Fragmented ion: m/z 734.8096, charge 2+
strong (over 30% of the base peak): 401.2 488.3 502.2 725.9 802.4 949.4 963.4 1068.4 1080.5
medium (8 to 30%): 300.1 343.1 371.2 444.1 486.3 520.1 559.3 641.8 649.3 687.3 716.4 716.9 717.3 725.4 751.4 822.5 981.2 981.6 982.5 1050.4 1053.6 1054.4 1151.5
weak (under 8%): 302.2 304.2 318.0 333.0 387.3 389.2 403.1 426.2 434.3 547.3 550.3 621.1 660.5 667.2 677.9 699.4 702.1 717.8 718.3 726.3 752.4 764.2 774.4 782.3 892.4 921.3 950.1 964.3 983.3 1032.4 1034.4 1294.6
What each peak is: 304.2: y2, 401.2: y3, 488.3: y4, 559.3: y5, 687.3: y6, 802.4: y7, 949.4: y8, 1080.5: y9, 1151.5: y10, 641.8: y11^2, 318.0: b3, 389.2: b4, 520.1: b5, 667.2: b6, 782.3: b7, 981.2: b9, 1068.4: b10, 1294.6: b12, 300.1: b3-H2O, 371.2: b4-H2O, 502.2: b5-H2O, 649.3: b6-H2O, 764.2: b7-H2O, 892.4: b8-H2O, 963.4: b9-H2O, 1050.4: b10-H2O, 725.9: precursor-H2O^2
Likeliest peptide: EGMAMFDQASPER
Chance of being right: 99%
Mods: none; Molecular formula: C60H93N17O22S2; Error: -5.2 ppm; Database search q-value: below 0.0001; Protein: UDP-glucose 6-dehydrogenase (AB1Y20_010928, A0AB34IPW3); Protein's organism: Prymnesium parvum; Residues whose order the peaks leave open: E1-G2

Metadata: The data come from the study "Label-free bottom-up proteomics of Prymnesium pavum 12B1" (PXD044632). Sample: Prymnesium parvum. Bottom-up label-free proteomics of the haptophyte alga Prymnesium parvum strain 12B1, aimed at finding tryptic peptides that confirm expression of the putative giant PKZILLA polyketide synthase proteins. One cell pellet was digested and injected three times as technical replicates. Sample conditions: strain: 12B1; material: lyophilized cell pellet; extract: tryptic peptides (urea/SDS lysate). The protease here was trypsin. For these measurements the instrument was Orbitrap Fusion and fragmentation was done by CID. Low-resolution MS/MS; allow 0.5 m/z on fragment masses.